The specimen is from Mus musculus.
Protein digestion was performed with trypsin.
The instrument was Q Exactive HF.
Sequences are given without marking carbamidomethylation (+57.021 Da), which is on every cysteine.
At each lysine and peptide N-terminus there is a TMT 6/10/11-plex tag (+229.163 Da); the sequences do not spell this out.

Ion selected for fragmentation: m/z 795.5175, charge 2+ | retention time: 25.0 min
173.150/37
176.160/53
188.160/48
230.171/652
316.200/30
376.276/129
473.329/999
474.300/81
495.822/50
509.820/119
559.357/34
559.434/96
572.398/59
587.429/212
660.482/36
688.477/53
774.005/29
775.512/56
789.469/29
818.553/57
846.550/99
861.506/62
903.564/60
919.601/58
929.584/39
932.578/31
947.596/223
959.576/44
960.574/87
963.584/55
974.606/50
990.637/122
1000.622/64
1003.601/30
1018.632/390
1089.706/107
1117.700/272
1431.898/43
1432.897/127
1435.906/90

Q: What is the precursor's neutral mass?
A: The calculation (m/z − 1.00728) × 2 returns 1589.020 Da.

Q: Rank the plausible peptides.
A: KTSATAVPK
Conf.: 99%

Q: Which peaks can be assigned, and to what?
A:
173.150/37 ?
176.160/53 ?
188.160/48 ?
230.171/652 whole tag
316.200/30 ?
376.276/129 y1
473.329/999 y2
474.300/81 b5++
495.822/50 ?
509.820/119 b6++
559.357/34 b7++
559.434/96 a1
572.398/59 y3
587.429/212 b1
660.482/36 a2
688.477/53 b2
774.005/29 ?
775.512/56 b3
789.469/29 ?
818.553/57 a4
846.550/99 b4
861.506/62 ?
903.564/60 ?
919.601/58 a5
929.584/39 b5-H2O
932.578/31 ?
947.596/223 b5
959.576/44 ?
960.574/87 ?
963.584/55 ?
974.606/50 ?
990.637/122 a6
1000.622/64 b6-H2O
1003.601/30 y8
1018.632/390 b6
1089.706/107 a7
1117.700/272 b7
1431.898/43 ?
1432.897/127 ?
1435.906/90 ?

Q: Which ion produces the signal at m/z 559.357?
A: That's b7++ at m/z 559.357, in other words the first 7 residues (KTSATAV), charge 2+.